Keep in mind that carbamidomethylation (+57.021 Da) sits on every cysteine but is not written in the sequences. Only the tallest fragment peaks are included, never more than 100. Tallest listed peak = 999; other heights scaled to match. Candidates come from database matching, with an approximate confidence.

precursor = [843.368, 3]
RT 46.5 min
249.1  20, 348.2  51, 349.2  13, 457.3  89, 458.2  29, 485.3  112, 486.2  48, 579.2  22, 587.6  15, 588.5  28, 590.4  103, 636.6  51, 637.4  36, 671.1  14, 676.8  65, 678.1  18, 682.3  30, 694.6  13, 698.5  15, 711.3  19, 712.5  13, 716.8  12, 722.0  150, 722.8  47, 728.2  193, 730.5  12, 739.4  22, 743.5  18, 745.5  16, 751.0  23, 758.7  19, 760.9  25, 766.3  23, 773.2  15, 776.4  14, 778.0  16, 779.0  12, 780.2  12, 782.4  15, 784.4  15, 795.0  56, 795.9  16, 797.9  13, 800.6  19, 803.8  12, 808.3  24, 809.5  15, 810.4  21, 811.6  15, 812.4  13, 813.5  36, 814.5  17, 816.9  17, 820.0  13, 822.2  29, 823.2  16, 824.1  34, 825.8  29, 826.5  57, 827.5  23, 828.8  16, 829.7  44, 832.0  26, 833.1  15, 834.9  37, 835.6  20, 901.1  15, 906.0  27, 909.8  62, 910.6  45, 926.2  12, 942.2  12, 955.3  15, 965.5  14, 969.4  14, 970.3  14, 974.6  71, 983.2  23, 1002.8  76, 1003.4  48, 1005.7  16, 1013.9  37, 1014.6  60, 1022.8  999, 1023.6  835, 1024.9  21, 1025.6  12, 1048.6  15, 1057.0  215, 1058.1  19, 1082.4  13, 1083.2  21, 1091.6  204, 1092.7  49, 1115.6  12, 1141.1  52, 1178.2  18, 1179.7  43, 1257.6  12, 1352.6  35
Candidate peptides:
#1 [Gln->pyro-Glu]-QHVHPEETGGSDRYCNLMMQR (prob. 90%)
Mods: cyclisation to pyroglutamate on the N-terminus; Elemental formula: C103H158N34O35S3; Monoisotopic mass: 2527.0791 Da; Cleavages seen: 2 of 20; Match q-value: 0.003; Protein match: Ribonuclease 4 (RNASE4, P34096); Residues the ladder does not order: Q1-V3, P5-R21
Annotated peaks:
m/z 348.2: b3
m/z 485.3: b4
m/z 486.2: b4 isotope
m/z 722.0: y18-H2O+++ or y18-NH3+++
m/z 1022.8: y17++

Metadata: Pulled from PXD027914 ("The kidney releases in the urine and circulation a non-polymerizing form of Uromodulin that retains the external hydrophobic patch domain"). Organism: Homo sapiens. The sample: method: Orbitrap Fusion Lumos, trypsin digest, CID. Peptides were generated by digestion with trypsin. Ion dissociation was performed by CID. The fragment scans are low resolution (about ±0.5 m/z).